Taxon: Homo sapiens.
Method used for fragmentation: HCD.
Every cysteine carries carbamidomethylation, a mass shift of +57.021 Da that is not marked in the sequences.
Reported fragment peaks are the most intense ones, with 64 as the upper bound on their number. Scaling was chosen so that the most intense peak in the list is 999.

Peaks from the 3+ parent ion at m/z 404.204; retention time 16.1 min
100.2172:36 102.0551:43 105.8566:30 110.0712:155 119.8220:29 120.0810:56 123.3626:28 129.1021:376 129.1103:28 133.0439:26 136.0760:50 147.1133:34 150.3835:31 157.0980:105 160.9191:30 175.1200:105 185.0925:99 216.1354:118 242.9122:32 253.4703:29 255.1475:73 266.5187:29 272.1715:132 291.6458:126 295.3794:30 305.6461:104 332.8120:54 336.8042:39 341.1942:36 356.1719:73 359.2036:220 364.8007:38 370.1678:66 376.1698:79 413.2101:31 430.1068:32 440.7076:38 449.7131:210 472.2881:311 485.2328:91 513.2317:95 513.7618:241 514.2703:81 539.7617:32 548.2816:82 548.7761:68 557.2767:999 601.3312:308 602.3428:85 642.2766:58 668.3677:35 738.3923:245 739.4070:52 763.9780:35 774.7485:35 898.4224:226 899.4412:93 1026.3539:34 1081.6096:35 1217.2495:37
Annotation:
  175.12 y1 +R
  272.17 y2 +P
  359.20 y3 +S
  472.29 y4 +L
  601.33 y5 +E
  738.39 y6 +H
  898.42 y7 +C
  449.71 y7^2
  513.76 y8^2 +K
  557.28 y9^2 +S
  185.09 b2 +PS
  157.10 b3^2 +K
  305.65 b5^2 +CH
  370.17 b6^2 +E
  255.15 y2-NH3
  341.19 y3-H2O
  440.71 y7-H2O^2
  548.28 y9-H2O^2
  216.14 internal SK
  102.06 E immonium
  110.07 H immonium
  133.04 C(cam) immonium
Best hit: PSKCHELSPR
Estimated confidence: confident
Calculated monoisotopic mass: 1209.5924 Da; Explained intensity: 64%